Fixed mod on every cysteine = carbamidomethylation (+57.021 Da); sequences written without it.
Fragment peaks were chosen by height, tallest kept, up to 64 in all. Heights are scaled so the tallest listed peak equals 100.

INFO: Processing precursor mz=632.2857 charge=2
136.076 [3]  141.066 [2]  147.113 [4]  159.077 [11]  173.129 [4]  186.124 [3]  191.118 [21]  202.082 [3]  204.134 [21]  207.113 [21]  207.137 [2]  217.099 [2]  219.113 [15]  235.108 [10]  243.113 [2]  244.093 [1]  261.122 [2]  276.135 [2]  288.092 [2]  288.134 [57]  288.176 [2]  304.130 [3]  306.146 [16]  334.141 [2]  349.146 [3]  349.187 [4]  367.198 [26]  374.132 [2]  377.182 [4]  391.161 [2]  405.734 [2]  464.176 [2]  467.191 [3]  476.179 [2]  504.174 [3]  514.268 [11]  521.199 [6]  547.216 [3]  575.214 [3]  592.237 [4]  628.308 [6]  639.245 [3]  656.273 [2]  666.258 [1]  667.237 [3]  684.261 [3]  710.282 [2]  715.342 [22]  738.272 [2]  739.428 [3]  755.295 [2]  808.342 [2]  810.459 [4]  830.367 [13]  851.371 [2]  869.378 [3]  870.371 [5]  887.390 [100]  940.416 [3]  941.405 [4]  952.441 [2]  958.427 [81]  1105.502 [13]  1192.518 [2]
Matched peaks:
ion	m/z
immonium Y	136.076
b2-H2O	141.066
y1	147.113
b2	159.077
y2-H2O	186.124
int(FA-CO)	191.118
int(SN)	202.082
y2	204.134
int(SF-CO)	207.113
int(SF-H2O)	217.099
int(FA)	219.113
int(SF)	235.108
int(AGD)	244.093
int(FAG)	276.135
b3-H2O	288.134
b3	306.146
y3-H2O	349.187
y3	367.198
int(GDSN)	374.132
b4	377.182
int(FAGD)	391.161
int(DSNF)	464.176
y4	514.268
y5	628.308
y6	715.342
y7	830.367
y8-H2O	869.378
y8-NH3	870.371
y8	887.390
y9-H2O	940.416
y9-NH3	941.405
y9	958.427
y10	1105.502
y11	1192.518
Top candidate: ASFAGDSNFYGK
ID confidence: almost certain, 99%
Other contenders: n/a
Mods: none; Monoisotopic mass: 1262.5568 Da; Intensity explained: 87%; Cleavages seen: 11 of 11; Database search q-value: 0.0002; Protein match: Probable methylmalonate-semialdehyde/malonate-semialdehyde dehydrogenase [acylating], mitochondrial (RvY_13882-1, A0A1D1VTD7)

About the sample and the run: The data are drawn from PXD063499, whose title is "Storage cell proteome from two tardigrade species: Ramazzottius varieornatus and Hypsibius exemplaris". The study covers Ramazzottius varieornatus and Hypsibius exemplaris. Sample details: material: storage cells; treatment: starved 48 h. The proteins underwent trypsin digestion. The spectra come from Orbitrap Exploris 480, and fragmentation was by HCD.